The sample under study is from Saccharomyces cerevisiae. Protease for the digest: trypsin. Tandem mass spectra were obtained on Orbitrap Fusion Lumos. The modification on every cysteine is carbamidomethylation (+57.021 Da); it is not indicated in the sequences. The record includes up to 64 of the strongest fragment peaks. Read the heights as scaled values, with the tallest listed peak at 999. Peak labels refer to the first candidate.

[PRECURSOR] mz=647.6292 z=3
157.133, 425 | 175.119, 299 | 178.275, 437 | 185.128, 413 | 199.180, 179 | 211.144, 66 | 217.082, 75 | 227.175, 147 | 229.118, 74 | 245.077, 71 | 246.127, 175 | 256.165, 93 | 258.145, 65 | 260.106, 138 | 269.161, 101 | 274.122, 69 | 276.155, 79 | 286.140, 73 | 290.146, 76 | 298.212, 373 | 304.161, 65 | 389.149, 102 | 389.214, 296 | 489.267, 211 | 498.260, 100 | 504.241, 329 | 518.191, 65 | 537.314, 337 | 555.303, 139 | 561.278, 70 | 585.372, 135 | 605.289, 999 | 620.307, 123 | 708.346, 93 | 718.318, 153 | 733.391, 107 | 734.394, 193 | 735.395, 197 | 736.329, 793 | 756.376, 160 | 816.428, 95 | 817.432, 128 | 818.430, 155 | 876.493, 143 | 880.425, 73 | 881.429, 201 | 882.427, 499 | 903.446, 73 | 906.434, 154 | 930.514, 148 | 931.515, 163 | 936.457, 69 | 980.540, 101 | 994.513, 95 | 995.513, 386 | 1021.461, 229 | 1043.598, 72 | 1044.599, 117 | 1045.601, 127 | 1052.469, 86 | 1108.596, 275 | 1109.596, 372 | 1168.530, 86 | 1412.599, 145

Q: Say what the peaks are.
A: y1 (175.119), b3 (256.165), y2 (290.146), CID internal (389.149), y3 (389.214), y4 (504.241), CIDE internal (518.191), y5 (605.289), y6-H2O (718.318), y6 (736.329), y7 (906.434), y8 (1021.461), y9 (1168.530), y11 (1412.599)

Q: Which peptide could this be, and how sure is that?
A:
* GVVCIDEFDK(ac)MTDVDR [probable]

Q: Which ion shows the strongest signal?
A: The ion y5 accounts for m/z 605.289: the last 5 residues (TDVDR), charge 1+.

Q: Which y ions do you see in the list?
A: y1, y2, y3, y4, y5, y6, y7, y8, y9 and y11.

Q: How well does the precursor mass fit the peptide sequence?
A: Theoretical m/z = 647.6291, thus error = +0.1 ppm.